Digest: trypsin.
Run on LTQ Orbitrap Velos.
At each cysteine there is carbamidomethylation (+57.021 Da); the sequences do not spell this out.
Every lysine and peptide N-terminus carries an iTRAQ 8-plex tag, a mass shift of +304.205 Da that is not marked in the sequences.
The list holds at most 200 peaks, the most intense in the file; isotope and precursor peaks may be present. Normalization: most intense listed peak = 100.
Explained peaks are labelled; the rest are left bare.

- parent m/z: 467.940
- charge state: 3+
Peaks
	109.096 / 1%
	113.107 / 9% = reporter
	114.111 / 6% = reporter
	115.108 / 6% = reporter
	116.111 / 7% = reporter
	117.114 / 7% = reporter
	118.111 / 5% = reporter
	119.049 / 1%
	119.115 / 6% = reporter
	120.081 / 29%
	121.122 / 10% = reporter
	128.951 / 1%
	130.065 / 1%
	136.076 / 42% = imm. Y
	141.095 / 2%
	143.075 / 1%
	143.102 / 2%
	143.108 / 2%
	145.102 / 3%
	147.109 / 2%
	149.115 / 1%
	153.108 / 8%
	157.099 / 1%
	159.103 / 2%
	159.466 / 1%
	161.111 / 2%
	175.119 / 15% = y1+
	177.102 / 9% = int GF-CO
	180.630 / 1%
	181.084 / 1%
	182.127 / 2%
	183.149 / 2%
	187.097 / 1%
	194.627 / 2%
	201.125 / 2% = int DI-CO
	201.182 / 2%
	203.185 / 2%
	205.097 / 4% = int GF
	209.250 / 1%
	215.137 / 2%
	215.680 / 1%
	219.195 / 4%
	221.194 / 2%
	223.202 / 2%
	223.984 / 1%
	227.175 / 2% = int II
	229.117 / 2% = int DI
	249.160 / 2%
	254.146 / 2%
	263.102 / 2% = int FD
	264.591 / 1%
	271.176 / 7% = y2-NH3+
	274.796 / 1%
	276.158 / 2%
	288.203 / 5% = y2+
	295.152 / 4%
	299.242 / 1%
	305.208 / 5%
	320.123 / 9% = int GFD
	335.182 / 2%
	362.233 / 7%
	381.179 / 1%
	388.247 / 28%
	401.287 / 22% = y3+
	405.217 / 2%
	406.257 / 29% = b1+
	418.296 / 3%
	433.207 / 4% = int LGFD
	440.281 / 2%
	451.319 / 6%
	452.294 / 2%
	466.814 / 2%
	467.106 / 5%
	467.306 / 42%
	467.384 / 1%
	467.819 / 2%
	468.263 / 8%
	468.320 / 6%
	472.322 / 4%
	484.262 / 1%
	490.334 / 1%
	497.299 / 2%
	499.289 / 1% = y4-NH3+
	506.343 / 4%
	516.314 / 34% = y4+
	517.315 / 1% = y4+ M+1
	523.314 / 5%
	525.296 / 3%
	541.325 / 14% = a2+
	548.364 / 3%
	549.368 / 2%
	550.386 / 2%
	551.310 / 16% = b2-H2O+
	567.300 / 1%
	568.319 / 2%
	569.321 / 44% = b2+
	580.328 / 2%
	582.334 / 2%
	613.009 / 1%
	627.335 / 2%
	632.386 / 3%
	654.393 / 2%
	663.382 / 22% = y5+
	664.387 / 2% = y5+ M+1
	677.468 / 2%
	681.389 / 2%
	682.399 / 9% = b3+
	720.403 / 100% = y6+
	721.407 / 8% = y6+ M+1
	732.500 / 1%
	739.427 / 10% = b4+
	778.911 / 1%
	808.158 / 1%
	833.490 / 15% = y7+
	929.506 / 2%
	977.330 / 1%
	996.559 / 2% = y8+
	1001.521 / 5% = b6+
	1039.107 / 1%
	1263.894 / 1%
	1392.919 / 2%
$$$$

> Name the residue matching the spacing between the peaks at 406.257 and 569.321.
With a residue mass of 163.063, tyrosine (Y) matches the gap of 163.064.

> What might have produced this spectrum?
{"TYLGFDIIR": "very high, 99%"}

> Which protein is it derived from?
cysteine--tRNA ligase (PHATRDRAFT_26346, B7FUX6), residues 76 to 84.

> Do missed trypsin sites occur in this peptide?
The peptide contains none.

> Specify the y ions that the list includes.
y1, y2, y3, y4, y5, y6, y7 and y8.